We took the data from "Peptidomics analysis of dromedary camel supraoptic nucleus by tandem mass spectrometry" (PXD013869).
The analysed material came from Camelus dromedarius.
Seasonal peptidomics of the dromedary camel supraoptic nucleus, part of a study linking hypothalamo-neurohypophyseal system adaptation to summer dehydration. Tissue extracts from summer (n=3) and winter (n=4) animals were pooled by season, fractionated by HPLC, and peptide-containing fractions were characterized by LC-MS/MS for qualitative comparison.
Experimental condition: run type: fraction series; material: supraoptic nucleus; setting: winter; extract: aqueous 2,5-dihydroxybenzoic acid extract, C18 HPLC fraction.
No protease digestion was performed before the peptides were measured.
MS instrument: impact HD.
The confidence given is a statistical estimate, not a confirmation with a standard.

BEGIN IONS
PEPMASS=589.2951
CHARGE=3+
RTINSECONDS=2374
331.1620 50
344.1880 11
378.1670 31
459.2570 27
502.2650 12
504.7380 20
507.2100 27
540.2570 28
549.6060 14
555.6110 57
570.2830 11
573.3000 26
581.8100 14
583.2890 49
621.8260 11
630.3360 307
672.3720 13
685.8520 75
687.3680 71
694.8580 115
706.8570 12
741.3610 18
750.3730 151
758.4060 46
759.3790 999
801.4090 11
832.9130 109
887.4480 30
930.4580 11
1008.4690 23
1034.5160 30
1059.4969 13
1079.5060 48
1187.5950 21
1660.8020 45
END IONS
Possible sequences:
1. TFEEPKFEAVEKPQS	high
Calculated monoisotopic mass: 1764.8570 Da | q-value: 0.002 | From protein: ATP synthase peripheral stalk subunit F6, mitochondrial (Cadr_000001018, A0A5N4EK76) | Taxon: Camelus dromedarius
Assigned peaks: 759.3790 y13++ | 630.3360 y11++ | 750.3730 y13-H2O++ | 694.8580 y12++ | 832.9130 y14++ | 685.8520 y12-H2O++ | 687.3680 y6 | 555.6110 y14+++ | 331.1620 y3 | 583.2890 prec-H2O+++ | 1079.5060 b9 | 758.4060 y7 | 378.1670 b3 | 1034.5160 y9 | 887.4480 y8 | 540.2570 b9++ | 459.2570 y4 | 507.2100 b4 | 573.3000 y10-NH3++ | 1008.4690 b8 | 504.7380 b8++ | 581.8100 y10++ | 672.3720 internal PKFEAV | 502.2650 internal EPKF | 344.1880 y6++ | 621.8260 y11-NH3++